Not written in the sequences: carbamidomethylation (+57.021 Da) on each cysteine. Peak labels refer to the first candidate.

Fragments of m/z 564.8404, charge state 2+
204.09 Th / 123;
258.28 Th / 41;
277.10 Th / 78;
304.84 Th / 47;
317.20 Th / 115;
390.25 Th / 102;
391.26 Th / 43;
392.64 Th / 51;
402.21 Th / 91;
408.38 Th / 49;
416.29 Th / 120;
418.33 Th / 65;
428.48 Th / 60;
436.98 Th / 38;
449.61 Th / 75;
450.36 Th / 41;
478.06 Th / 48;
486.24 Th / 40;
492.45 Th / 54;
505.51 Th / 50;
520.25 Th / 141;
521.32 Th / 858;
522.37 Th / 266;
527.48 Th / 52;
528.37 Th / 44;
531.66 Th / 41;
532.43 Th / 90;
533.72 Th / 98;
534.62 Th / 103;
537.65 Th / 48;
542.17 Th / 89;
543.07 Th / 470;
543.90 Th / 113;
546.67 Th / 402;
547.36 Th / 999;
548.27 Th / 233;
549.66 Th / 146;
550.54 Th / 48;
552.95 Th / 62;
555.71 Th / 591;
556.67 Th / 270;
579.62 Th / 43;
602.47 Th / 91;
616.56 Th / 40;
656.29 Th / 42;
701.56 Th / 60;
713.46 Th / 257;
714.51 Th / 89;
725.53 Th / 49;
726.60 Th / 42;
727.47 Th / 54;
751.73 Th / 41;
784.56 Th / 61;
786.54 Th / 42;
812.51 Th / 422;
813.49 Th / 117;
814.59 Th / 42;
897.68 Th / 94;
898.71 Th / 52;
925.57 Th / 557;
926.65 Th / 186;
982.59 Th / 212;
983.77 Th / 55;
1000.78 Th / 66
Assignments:
y2+ +GK 204.09
y3+ +I 317.20
y4+ +V 416.29
y6+ +GE 602.47
y7+ +V 701.56
y10++ +ARI 521.32
b7+ 713.46
b8+ +V 812.51
b9+ +I 925.57
b10+ +G 982.59
parent-H2O++ 555.71
b7+ isotope 714.51
b8+ isotope 813.49
b9+ isotope 926.65
b10+ isotope 983.77
Peptide call: SARIVGEVIGK
Probability: 0.99
Mods: none | Theoretical neutral mass: 1127.6663 Da | Mass error: -0.0 ppm | Intensity explained: 42% | Backbone bonds with an ion: 7 of 10 | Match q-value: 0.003 | Protein: DNA gyrase subunit A (gyrA, P05653) | Organism: Bacillus subtilis | Residues whose order the peaks leave open: A2-I4, G6-E7

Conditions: Taxonomy: Bacillus subtilis subsp. subtilis str. 168. The peptides come from proteins digested with trypsin. Fragmentation was done with CID. Fragment tolerance: 0.5 m/z.